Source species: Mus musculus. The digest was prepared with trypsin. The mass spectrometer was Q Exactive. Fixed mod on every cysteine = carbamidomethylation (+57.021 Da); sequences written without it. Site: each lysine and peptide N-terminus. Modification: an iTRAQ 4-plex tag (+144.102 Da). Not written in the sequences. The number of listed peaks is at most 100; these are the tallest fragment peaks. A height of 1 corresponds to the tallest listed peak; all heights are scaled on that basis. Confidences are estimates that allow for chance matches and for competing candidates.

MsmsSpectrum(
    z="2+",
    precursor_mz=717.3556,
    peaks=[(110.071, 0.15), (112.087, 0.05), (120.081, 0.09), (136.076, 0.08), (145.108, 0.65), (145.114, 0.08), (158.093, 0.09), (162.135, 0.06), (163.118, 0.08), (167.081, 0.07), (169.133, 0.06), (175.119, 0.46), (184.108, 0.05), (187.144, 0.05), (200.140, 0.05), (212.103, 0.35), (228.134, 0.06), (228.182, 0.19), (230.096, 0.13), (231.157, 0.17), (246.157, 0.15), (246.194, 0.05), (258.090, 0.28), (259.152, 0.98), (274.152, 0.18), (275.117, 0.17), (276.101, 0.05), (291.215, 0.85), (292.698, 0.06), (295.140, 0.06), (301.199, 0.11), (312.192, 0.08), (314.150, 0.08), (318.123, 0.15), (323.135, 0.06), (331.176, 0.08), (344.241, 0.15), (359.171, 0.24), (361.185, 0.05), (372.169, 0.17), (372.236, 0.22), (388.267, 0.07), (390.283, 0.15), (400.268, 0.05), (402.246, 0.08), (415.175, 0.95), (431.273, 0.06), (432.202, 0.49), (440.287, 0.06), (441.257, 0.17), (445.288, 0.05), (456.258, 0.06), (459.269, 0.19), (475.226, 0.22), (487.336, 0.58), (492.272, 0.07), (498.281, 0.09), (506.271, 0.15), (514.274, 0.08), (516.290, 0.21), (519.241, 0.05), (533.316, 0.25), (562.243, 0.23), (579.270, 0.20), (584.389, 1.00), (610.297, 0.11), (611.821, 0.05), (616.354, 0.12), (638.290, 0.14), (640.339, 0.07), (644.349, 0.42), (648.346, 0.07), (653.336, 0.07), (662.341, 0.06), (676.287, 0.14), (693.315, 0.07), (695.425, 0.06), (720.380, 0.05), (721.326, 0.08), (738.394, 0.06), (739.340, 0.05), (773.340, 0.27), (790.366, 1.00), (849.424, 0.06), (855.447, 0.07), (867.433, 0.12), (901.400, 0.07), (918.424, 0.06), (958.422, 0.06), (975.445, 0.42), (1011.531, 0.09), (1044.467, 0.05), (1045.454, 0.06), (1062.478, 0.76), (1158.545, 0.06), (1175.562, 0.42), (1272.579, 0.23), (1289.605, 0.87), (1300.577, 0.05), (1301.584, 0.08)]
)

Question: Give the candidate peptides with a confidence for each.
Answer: NLSGQPNFPCR [99%]

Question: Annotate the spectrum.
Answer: y6 at 790.366, b1 at 259.152, y3-NH3 at 415.175, y9 at 1062.478, intact tag at 145.108, y3 at 432.202, y1 at 175.119, y8 at 975.445, b5 at 644.349, y10 at 1175.562, internal PN at 212.103, internal PC at 258.090, y6-NH3 at 773.340, internal PNF at 359.171, y4-NH3 at 562.243, b2 at 372.236, b4 at 516.290, y4 at 579.270, b3 at 459.269, b3-H2O at 441.257, a1 at 231.157, a2 at 344.241, y2-NH3 at 318.123, y5-NH3 at 676.287, internal PC-CO at 230.096, a5 at 616.354, b4-H2O at 498.281, immonium F at 120.081, y1-NH3 at 158.093, y7-NH3 at 901.400, y5 at 693.315, b7 at 855.447, y10-NH3 at 1158.545, y7 at 918.424, a3 at 431.273, y9-NH3 at 1045.454, y8-NH3 at 958.422, immonium R-NH3 at 112.087, y9-H2O at 1044.467, internal PN-CO at 184.108

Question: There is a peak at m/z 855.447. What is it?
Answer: The signal at m/z 855.447 corresponds to b7, namely the first 7 residues (NLSGQPN), charge 1+.

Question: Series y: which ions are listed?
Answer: y1, y3, y4, y5, y6, y7, y8, y9 and y10.